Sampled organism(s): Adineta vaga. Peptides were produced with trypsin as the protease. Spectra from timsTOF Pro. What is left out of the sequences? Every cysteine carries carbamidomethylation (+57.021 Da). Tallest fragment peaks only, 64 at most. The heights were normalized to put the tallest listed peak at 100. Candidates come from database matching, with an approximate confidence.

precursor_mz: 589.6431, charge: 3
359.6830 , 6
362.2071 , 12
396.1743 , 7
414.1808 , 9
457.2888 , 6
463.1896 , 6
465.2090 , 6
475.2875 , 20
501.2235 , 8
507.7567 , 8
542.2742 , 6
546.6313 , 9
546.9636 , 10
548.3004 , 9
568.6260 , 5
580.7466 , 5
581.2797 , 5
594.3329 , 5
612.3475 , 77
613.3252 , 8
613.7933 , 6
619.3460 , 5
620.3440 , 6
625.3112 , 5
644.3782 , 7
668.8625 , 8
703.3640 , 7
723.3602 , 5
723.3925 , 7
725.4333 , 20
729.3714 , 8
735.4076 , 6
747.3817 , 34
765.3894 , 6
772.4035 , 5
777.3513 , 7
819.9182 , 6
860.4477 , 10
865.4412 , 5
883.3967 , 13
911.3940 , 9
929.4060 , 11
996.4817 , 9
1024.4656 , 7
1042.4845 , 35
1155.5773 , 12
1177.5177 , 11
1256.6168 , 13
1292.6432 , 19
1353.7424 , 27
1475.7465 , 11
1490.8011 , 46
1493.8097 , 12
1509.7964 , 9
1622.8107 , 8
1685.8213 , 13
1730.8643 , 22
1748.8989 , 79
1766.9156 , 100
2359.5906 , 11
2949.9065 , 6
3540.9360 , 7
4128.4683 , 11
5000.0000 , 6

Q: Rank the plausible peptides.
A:
1. EFHKEEELIHLSQK (confidence 0.99)

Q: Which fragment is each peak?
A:
1766.92: prec
612.35: y5
1490.80: y12
1042.48: b8
1353.74: y11
475.29: y4
725.43: y6
1292.64: b10
1155.58: b9
362.21: y3
929.41: b7
546.96: y13 3+ isotope
414.18: b3
911.39: b7-H2O
546.63: y13 3+
668.86: y11-NH3 2+
613.33: y10 2+
501.22: internal EEEL
703.36: b11 2+
1024.47: b8-H2O
396.17: b3-H2O
542.27: b4
465.21: b7 2+
594.33: y5-H2O